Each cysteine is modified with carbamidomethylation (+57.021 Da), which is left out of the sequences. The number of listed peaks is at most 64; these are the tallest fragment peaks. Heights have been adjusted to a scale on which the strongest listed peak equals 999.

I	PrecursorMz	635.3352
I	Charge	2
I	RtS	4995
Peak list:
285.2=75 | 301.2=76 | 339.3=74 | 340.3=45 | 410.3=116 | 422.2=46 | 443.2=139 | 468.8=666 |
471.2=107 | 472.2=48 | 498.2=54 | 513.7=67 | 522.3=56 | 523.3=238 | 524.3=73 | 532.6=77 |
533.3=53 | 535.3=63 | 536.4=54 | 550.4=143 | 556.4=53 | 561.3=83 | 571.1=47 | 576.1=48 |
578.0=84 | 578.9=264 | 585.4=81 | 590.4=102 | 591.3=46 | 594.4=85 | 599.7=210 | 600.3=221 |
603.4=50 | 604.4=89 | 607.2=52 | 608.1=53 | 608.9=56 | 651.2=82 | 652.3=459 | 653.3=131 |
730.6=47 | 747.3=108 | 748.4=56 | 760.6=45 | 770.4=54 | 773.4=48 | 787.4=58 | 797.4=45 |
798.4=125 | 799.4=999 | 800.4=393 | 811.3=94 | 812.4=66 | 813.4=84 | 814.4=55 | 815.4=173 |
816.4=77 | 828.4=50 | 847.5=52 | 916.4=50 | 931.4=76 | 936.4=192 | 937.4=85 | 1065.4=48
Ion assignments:
- y3 +GPR(+10), 339.3
- y4 +A, 410.3
- y5 +L, 523.3
- y6 +E, 652.3
- y7 +F, 799.4
- y8 +H, 936.4
- y8^2, 468.8
- y9^2 +Y, 550.4
- y10^2 +G, 578.9
- b4, 471.2
- b6 +FE, 747.3
- b8 +LA, 931.4
- b5-18, 600.3
- a4, 443.2
- y5 iso1, 524.3
- y6 iso1, 653.3
- b6 iso1, 748.4
- y7 iso1, 800.4
- y8 iso1, 937.4
Candidate: LGYHFELAGPR(+10)
Estimated confidence: firm
Formula: C53[13C]6H86N12[15N]4O15; Calculated mass: 1268.6541 Da; Intensity explained: 59%; Cleavages seen: 8 of 10; Source protein: Leiomodin-1 (LMOD1, P29536); Residues: 450-460; Precursor neutral mass: 1268.656 Da; Residues whose order the peaks leave open: G9-R11

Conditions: The sample is from Homo sapiens. Sample details: strain: RPE-1; material: cell lysate; extract: GFP nanotrap immunoprecipitation; silac channels: GFP (light), GFP-SNX3 (medium), GFP-SNX12 (heavy). Digested with trypsin. The fragmentation method was CID, and the measurements were made on LTQ Orbitrap Velos. Expect fragment mass errors of up to 0.5 m/z.